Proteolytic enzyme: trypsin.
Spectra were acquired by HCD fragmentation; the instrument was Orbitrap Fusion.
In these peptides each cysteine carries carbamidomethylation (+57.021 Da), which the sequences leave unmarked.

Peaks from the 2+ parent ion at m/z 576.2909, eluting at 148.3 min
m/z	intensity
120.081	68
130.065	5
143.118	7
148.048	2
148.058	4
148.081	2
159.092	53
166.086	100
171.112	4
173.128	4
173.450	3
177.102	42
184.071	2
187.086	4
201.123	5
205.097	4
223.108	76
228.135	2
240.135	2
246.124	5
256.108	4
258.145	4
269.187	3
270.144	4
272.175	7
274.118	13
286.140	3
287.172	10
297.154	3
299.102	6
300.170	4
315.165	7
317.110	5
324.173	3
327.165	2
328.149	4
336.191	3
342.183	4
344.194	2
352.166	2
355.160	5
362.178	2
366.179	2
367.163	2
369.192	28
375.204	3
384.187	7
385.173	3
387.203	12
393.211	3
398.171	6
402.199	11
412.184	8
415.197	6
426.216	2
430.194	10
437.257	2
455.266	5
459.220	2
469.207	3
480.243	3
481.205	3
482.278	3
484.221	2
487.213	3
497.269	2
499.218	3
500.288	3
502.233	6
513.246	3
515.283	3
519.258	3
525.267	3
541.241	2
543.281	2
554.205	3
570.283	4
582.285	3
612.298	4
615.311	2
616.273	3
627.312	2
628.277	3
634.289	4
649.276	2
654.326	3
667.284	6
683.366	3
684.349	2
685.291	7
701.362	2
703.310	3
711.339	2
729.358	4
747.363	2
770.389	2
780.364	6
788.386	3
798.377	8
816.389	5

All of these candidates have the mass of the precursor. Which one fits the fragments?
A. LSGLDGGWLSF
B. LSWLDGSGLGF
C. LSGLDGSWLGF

Answer: B
Matched b and y ion counts: 4 for A, 10 for B and 7 for C.

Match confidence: high
Marked peaks: 166.09 is y1 | 223.11 is y2 | 120.08 is Imm-F | 159.09 is Imm-W | 369.19 is b3-18 | 274.12 is int(SW) | 387.20 is b3 | 798.38 is b8-18 | 272.18 is int(WL-28) | 315.17 is int(GSGL) | 143.12 is int(GL-28) | 415.20 is int(WLD) | 502.23 is int(SWLD) | 816.39 is b8 | 317.11 is int(DGSG) | 201.12 is b2 | 246.12 is int(SW-28) | 258.15 is int(SGL) | 634.29 is y7-18 | 205.10 is y2-18 | 171.11 is int(GL) | 256.11 is int(SW-18) | 173.13 is a2 | 300.17 is int(WL) | 375.20 is y4-18 | 286.14 is int(LDG) | 336.19 is y3 | 654.33 is b6-18 | 482.28 is b4-18 | 393.21 is y4 | 519.26 is y6-18 | 480.24 is y5 | 500.29 is b4 | 240.14 is int(SGL-18) | 615.31 is b5 | 228.14 is int(GLG) | 747.36 is y8-18